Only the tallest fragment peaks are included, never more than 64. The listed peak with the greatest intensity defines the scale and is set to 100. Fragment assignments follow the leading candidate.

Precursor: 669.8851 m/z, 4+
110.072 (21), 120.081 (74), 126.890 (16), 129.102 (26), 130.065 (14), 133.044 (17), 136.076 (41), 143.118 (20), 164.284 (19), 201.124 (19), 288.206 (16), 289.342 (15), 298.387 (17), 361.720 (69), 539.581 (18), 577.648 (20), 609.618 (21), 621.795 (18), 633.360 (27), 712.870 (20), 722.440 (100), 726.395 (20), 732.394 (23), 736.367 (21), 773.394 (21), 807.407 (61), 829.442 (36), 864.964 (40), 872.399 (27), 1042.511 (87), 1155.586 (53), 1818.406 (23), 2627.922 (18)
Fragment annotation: [(288.21, "y(2) +IR"), (722.44, "y(6)"), (361.72, "y(6)++"), (829.44, "b(14)++"), (864.96, "b(15)++ +A"), (110.07, "Imm-H"), (120.08, "Imm-F"), (136.08, "Imm-Y")]
Assignment: FPEAYHHVLHSLLLAIIPHVTIR
Probability correct: 60%
Neutral mass: 2675.511 Da

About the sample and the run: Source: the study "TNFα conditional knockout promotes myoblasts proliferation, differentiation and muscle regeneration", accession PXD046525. Sample: Mus musculus. The study asks how loss of TNFα in muscle affects myoblast differentiation and which proteins in the TNFα pathway change. Primary myoblasts from floxed control and TNFα conditional knockout mice were differentiated for 2 days, and their nuclear and cytoplasmic proteins were profiled separately. Conditions of this sample: material: primary myoblasts; genotype: floxed control (Tnf flox); time: 2 days differentiation; extract: nuclear protein fraction. Enzyme: trypsin. Fragmentation by HCD; spectra measured on Orbitrap Exploris 480.